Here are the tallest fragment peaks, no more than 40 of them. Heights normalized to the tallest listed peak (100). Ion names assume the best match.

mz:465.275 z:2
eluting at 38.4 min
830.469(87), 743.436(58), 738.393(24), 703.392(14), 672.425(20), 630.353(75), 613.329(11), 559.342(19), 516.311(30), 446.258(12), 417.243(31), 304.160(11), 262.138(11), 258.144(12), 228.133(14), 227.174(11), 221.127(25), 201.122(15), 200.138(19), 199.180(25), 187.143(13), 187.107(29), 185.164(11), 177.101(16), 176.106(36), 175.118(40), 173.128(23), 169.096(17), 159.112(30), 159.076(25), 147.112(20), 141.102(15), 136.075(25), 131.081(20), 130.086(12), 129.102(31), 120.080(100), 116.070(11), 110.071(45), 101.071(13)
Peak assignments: y1 = 175.118 | y2 = 304.160 | y3 = 417.243 | y4 = 516.311 | y5 = 630.353 | y6 = 743.436 | y7 = 830.469 | b2 = 187.107 | y5-NH3 = 613.329 | b2-H2O = 169.096 | b7-NH3 = 738.393 | a2 = 159.112 | int(SL-CO) = 173.128 | int(LN-CO) = 200.138 | int(SL) = 201.122 | int(LN) = 228.133
First choice: VSLNVLER, 0.99
Mods: none; Molecular formula: C40H72N12O13; Calculated monoisotopic mass: 928.5342 Da; Cleavages seen: 7 of 7; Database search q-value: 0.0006

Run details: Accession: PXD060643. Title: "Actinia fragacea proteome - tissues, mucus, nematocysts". Species: Actinia fragacea. Conditions of this sample: extract: SDT buffer protein extract, trypsin digest. Digest: trypsin. Acquisition was done on Q Exactive HF.